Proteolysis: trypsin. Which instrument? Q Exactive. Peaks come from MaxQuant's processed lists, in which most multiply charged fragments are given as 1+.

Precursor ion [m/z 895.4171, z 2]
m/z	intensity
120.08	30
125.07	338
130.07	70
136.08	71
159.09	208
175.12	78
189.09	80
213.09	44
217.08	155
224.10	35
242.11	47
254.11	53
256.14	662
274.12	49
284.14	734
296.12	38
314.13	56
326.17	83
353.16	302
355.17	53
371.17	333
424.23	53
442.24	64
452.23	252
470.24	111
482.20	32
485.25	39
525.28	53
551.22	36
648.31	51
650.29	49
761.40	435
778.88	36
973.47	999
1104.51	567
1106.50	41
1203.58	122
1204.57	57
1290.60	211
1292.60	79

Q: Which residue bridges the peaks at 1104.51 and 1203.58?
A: The two peaks differ by 99.07; this matches valine (V), residue mass 99.07.

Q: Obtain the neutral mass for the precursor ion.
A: 1788.820 Da, i.e. (m/z − 1.00728) × 2.

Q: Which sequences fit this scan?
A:
  SEPWSVMPDLYFYR, probability 0.99

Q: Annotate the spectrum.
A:
Imm-F 120.08
Imm-Y 136.08
Imm-W 159.09
y1 175.12
a2 189.09
int PD 213.09
b2 217.08
int PW-CO 256.14
int WS 274.12
int PW 284.14
b3-H2O 296.12
b3 314.13
int PDL 326.17
int PWS-H2O 353.16
int PWS 371.17
int PWSV 470.24
b4-H2O 482.20
y3 485.25
y4 648.31
y5 761.40
y7 973.47
y8 1104.51
y9 1203.58
y10 1290.60

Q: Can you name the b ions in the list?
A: b2 and b3.

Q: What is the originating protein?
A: Small ribosomal subunit protein uS2 (RPS0, A0AAV5QVG1, Saccharomycopsis crataegensis), residues 192 to 205.

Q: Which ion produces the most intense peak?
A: Ion: y7. m/z: 973.47. Corresponds to the last 7 residues (PDLYFYR), charge 1+.

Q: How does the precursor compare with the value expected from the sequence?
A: Calc. m/z 895.4163, error +0.8 ppm.